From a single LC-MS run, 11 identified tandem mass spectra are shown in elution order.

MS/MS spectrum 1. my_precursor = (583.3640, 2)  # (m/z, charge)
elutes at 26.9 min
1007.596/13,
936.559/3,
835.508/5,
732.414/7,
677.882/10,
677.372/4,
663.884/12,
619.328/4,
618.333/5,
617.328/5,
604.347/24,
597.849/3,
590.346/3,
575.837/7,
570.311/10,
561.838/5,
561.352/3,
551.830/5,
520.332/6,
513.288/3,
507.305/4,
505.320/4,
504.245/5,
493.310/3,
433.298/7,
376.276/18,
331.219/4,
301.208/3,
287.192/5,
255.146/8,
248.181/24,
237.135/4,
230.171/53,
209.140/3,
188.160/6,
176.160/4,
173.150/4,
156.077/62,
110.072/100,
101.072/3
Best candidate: (tmt)-TTSSALK(tmt), probability 90%
Modifications: a TMT 6/10/11-plex tag on the N-terminus and a TMT 6/10/11-plex tag on K7
Share of listed intensity explained: 18%
Backbone bonds with an ion: 3 of 6
Fragment annotation:
cleaved tag 230.171
b1+ 331.219
y1+ 376.276
b5+ 677.372
y6+ 835.508

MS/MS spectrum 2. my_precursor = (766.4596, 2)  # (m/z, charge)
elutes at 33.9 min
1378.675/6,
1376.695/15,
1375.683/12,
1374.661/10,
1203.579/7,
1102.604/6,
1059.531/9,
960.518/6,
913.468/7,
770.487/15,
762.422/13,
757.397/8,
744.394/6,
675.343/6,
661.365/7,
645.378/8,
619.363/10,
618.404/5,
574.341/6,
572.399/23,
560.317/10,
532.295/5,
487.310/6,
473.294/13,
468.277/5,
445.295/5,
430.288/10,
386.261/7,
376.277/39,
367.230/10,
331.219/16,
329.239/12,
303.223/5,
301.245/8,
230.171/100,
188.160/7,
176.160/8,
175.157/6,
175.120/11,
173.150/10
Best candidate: (tmt)-TVGSSTPTPVK(tmt), probability 99%
Modifications: a TMT 6/10/11-plex tag on the N-terminus and a TMT 6/10/11-plex tag on K11
Share of listed intensity explained: 47%
Backbone bonds with an ion: 7 of 10
Fragment annotation:
cleaved tag 230.171
a1+ 303.223
b1+ 331.219
y1+ 376.277
b2+ 430.288
b3+ 487.310
y3+ 572.399
b4+ 574.341
b6+ 762.422
b8+ 960.518

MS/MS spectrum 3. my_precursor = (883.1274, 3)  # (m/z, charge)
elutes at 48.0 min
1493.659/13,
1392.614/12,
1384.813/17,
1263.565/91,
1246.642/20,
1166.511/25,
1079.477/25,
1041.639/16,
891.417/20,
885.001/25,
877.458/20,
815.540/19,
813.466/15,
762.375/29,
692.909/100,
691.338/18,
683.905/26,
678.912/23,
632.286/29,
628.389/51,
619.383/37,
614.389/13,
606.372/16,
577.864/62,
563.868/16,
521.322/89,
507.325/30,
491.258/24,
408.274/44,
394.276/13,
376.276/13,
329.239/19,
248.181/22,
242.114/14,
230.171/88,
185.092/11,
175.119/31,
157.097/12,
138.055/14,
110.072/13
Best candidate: (tmt)-VK(tmt)EPELTEPSGMEAAENTTR, probability 99%
Modifications: a TMT 6/10/11-plex tag on the N-terminus and a TMT 6/10/11-plex tag on K2
Share of listed intensity explained: 82%
Backbone bonds with an ion: 14 of 19
Fragment annotation:
PS-CO internal 157.097
y1+ 175.119
PS internal 185.092
cleaved tag 230.171
PSG internal 242.114
b1+ 329.239
b3++ 408.274
y4+ 491.258
b5++ 521.322
b6++ 577.864
b7-H2O++ 619.383
b7++ 628.389
y12++ 632.286
b8-H2O++ 683.905
y6+ 691.338
b8++ 692.909
y7+ 762.375
b11++ 813.466
b3+ 815.540
p-NH3+++ 877.458
y8+ 891.417
b5+ 1041.639
y10+ 1079.477
y11+ 1166.511
y12+ 1263.565
b8+ 1384.813
y13+ 1392.614
y14+ 1493.659

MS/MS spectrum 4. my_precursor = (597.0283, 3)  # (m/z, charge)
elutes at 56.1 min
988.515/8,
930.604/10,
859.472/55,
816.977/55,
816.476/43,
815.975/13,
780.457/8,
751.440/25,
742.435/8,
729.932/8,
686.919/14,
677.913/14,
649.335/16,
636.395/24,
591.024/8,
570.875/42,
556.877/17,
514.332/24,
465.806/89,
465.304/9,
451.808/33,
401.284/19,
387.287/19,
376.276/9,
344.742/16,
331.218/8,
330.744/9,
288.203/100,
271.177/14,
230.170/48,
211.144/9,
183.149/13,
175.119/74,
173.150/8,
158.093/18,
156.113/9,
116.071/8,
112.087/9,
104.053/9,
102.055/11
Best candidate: (tmt)-TK(tmt)LEPIMTELR, probability 99%
Modifications: a TMT 6/10/11-plex tag on the N-terminus and a TMT 6/10/11-plex tag on K2
Share of listed intensity explained: 74%
Backbone bonds with an ion: 10 of 10
Fragment annotation:
E immonium 102.055
M immonium 104.053
R-NH3 immonium 112.087
y1-NH3+ 158.093
y1+ 175.119
PI-CO internal 183.149
PI internal 211.144
cleaved tag 230.170
y2-NH3+ 271.177
y2+ 288.203
b1+ 331.218
b2++ 344.742
b3++ 401.284
b4++ 465.806
b5++ 514.332
b6++ 570.875
p-H2O+++ 591.024
b7++ 636.395
y5+ 649.335
b8-H2O++ 677.913
b8++ 686.919
y10++ 729.932
b9-H2O++ 742.435
b9++ 751.440
y7+ 859.472
b4+ 930.604
y8+ 988.515

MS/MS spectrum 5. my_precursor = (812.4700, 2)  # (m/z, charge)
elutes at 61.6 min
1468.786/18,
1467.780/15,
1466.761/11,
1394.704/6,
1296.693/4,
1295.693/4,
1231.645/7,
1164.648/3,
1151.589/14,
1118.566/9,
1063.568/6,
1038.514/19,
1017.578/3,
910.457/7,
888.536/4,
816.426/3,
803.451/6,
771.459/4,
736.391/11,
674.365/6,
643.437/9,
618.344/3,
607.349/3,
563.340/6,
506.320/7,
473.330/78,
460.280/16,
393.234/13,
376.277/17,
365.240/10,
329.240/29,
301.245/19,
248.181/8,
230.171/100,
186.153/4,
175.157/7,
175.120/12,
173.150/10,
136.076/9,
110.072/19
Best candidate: (tmt)-VMFESSAGLPK(tmt), probability 90%
Modifications: a TMT 6/10/11-plex tag on the N-terminus and a TMT 6/10/11-plex tag on K11
Share of listed intensity explained: 63%
Backbone bonds with an ion: 9 of 10
Fragment annotation:
cleaved tag 230.171
a1+ 301.245
b1+ 329.240
y1+ 376.277
b2+ 460.280
y2+ 473.330
b3+ 607.349
y4+ 643.437
b4+ 736.391
y7+ 888.536
b6+ 910.457
y8+ 1017.578
b8+ 1038.514
b9+ 1151.589
y9+ 1164.648
y10+ 1295.693
y10+ iso1 1296.693

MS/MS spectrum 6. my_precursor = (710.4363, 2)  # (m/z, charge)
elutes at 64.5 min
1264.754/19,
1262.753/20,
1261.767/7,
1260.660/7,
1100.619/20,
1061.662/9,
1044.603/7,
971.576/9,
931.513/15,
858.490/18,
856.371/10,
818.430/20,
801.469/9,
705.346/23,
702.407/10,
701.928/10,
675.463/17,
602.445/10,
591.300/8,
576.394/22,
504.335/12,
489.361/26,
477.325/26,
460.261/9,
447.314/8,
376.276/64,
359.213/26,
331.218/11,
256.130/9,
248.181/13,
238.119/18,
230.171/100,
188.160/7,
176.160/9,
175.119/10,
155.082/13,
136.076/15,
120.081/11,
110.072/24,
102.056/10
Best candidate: (tmt)-ETMNLILK(tmt), probability 99%
Modifications: a TMT 6/10/11-plex tag on the N-terminus and a TMT 6/10/11-plex tag on K8
Share of listed intensity explained: 50%
Backbone bonds with an ion: 7 of 7
Fragment annotation:
E immonium 102.056
cleaved tag 230.171
a1+ 331.218
b1+ 359.213
y1+ 376.276
b2+ 460.261
y2+ 489.361
b3+ 591.300
y3+ 602.445
p-NH3++ 701.928
b4+ 705.346
b5+ 818.430
b6+ 931.513
b7+ 1044.603
y7+ 1061.662

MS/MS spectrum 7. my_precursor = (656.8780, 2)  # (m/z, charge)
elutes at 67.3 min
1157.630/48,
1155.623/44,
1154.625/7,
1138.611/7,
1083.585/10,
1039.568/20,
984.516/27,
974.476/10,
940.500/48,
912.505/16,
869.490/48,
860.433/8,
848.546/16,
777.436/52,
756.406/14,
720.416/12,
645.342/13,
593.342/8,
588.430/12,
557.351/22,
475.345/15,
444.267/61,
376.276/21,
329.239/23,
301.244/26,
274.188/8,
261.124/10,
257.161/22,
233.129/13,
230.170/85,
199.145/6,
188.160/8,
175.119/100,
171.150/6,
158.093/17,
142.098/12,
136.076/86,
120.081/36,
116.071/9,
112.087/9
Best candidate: (tmt)-VDIYGYVVR, probability 99%
Modifications: a TMT 6/10/11-plex tag on the N-terminus
Share of listed intensity explained: 70%
Backbone bonds with an ion: 8 of 8
Fragment annotation:
R-NH3 immonium 112.087
Y immonium 136.076
y1-NH3+ 158.093
VV-CO internal 171.150
y1+ 175.119
VV internal 199.145
cleaved tag 230.170
y2-NH3+ 257.161
y2+ 274.188
a1+ 301.244
b1+ 329.239
b2+ 444.267
b3+ 557.351
y5+ 593.342
b4+ 720.416
y6+ 756.406
b5+ 777.436
y7+ 869.490
a6+ 912.505
b6+ 940.500
y8+ 984.516
b7+ 1039.568

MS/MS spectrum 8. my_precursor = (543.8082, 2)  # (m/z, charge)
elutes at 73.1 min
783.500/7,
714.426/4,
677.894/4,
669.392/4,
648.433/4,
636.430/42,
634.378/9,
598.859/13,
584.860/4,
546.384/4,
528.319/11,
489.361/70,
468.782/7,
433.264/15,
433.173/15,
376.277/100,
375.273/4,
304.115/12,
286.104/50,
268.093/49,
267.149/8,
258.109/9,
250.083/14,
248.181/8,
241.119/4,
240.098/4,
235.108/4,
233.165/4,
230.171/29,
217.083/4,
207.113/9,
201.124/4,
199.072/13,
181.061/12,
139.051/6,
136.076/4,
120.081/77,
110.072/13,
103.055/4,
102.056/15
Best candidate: (ac)-SSSFFLK(tmt), probability 95%
Modifications: acetylation on the N-terminus and a TMT 6/10/11-plex tag on K7
Share of listed intensity explained: 67%
Backbone bonds with an ion: 5 of 6
Fragment annotation:
a1+ 102.056
F immonium 120.081
b2-H2O+ 199.072
SF-CO internal 207.113
b2+ 217.083
cleaved tag 230.171
SF internal 235.108
b3-H2O+ 286.104
b3+ 304.115
y1+ 376.277
b4-H2O+ 433.173
y2+ 489.361
y3+ 636.430
y4+ 783.500

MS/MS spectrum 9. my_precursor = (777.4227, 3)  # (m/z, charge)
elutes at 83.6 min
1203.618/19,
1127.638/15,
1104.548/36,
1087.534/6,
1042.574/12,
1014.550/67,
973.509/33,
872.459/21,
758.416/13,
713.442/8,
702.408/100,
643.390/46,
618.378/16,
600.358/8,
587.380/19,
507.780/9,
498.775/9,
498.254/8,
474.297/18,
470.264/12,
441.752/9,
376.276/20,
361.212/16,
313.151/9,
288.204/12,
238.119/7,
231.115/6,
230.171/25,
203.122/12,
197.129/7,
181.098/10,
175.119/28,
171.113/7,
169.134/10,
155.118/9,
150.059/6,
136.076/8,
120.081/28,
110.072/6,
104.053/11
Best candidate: (tmt)-MLLDPTGGIVMTNDGNAILR, probability 99%
Modifications: a TMT 6/10/11-plex tag on the N-terminus
Share of listed intensity explained: 71%
Backbone bonds with an ion: 13 of 19
Fragment annotation:
M immonium 104.053
GI internal 171.113
y1+ 175.119
VM-CO internal 203.122
cleaved tag 230.171
VM internal 231.115
y2+ 288.204
PTGG internal 313.151
b1+ 361.212
b2+ 474.297
b3+ 587.380
y6+ 643.390
b4+ 702.408
y7+ 758.416
y8+ 872.459
y9+ 973.509
b8+ 1014.550
y10+ 1104.548
b9+ 1127.638
y11+ 1203.618

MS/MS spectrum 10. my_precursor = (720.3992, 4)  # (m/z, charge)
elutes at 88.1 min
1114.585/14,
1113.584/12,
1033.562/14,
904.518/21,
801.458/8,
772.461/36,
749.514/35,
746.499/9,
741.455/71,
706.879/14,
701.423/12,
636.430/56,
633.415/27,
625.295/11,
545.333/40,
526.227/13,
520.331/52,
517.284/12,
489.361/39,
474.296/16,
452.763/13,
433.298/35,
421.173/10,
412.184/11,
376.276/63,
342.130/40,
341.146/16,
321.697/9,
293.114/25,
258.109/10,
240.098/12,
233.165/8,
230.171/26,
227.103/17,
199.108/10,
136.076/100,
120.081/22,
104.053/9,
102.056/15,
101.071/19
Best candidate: (tmt)-MIAPVYEQMAAAPENANVIFLK(tmt), probability 90%
Modifications: a TMT 6/10/11-plex tag on the N-terminus and a TMT 6/10/11-plex tag on K22
Share of listed intensity explained: 69%
Backbone bonds with an ion: 9 of 21
Fragment annotation:
Q immonium 101.071
E immonium 102.056
M immonium 104.053
F immonium 120.081
Y immonium 136.076
PE-CO internal 199.108
PE internal 227.103
cleaved tag 230.171
EQ-H2O internal 240.098
EQ internal 258.109
YE internal 293.114
PEN internal 341.146
y1+ 376.276
APEN internal 412.184
YEQ internal 421.173
b2+ 474.296
y2+ 489.361
PENAN internal 526.227
b3+ 545.333
PENANV internal 625.295
y3+ 636.430
b5+ 741.455
y4+ 749.514
b6+ 904.518
b7+ 1033.562

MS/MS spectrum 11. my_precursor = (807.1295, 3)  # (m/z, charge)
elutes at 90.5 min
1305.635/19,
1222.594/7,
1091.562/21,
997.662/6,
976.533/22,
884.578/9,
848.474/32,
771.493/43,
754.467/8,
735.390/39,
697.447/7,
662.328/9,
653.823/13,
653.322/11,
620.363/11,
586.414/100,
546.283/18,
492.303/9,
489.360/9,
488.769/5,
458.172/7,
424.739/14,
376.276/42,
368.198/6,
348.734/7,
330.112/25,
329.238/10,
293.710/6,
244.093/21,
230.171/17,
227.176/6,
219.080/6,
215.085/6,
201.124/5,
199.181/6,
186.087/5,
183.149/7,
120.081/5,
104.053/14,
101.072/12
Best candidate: (tmt)-VYQDLQDMTVLLGQPIK(tmt), probability 99%
Modifications: a TMT 6/10/11-plex tag on the N-terminus and a TMT 6/10/11-plex tag on K17
Share of listed intensity explained: 78%
Backbone bonds with an ion: 14 of 16
Fragment annotation:
Q immonium 101.072
M immonium 104.053
GQ internal 186.087
LL-CO internal 199.181
TV internal 201.124
LL internal 227.176
cleaved tag 230.171
QD internal 244.093
y3++ 293.710
b1+ 329.238
y1+ 376.276
y2+ 489.360
b2+ 492.303
y3+ 586.414
b3+ 620.363
y4-NH3+ 697.447
b4+ 735.390
y5-NH3+ 754.467
y5+ 771.493
b5+ 848.474
y6+ 884.578
b6+ 976.533
y7+ 997.662
b7+ 1091.562
b8+ 1222.594
b9-H2O+ 1305.635

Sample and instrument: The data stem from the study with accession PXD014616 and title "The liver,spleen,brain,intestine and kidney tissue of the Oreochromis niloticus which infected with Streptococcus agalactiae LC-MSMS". Biological source: Oreochromis niloticus niloticus. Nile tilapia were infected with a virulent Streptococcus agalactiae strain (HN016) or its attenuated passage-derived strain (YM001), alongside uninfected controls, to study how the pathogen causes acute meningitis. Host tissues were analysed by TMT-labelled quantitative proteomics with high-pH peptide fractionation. Conditions of this sample: fraction: 5. The sample was digested using trypsin. Acquired on Q Exactive with HCD.